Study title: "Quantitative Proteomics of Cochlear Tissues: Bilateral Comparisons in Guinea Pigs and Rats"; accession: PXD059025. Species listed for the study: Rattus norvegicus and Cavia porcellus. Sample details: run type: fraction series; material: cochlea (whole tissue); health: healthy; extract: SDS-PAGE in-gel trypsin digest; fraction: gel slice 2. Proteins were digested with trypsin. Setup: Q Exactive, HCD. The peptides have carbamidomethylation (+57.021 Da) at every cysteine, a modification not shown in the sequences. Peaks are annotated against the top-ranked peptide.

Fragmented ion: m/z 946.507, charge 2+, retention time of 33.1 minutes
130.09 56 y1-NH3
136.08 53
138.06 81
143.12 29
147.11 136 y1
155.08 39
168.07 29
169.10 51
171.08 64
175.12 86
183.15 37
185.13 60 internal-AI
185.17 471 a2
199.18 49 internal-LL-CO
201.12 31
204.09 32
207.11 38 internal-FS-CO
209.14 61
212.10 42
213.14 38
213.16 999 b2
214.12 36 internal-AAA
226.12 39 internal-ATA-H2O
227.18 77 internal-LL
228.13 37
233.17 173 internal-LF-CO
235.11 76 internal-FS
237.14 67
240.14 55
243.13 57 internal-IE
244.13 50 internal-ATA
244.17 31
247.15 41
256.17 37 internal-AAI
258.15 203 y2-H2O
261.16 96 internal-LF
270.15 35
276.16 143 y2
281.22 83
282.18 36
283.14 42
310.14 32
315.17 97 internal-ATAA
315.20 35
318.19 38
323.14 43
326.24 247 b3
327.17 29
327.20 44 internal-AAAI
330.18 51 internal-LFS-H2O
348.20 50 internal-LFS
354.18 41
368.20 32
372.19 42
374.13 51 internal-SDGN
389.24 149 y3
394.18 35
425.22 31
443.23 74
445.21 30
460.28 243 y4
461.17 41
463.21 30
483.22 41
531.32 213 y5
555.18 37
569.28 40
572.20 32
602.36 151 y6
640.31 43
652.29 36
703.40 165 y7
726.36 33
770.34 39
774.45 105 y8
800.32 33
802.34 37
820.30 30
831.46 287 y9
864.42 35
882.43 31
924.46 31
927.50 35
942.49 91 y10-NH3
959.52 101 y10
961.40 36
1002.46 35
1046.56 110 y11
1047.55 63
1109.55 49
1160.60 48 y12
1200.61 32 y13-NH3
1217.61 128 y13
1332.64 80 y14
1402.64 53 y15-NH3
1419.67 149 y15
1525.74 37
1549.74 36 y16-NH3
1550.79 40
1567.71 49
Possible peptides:
- VLLFSDGNSQGATAAAIEK (secure, 99%)
Formula: C82H134N22O29 | Calculated mass: 1890.9687 Da | Explained intensity: 69% | Source protein: VWFA domain-containing protein (Col6a1, A0A286XF06) | Taxon: Cavia porcellus | Precursor neutral mass: 1890.999 Da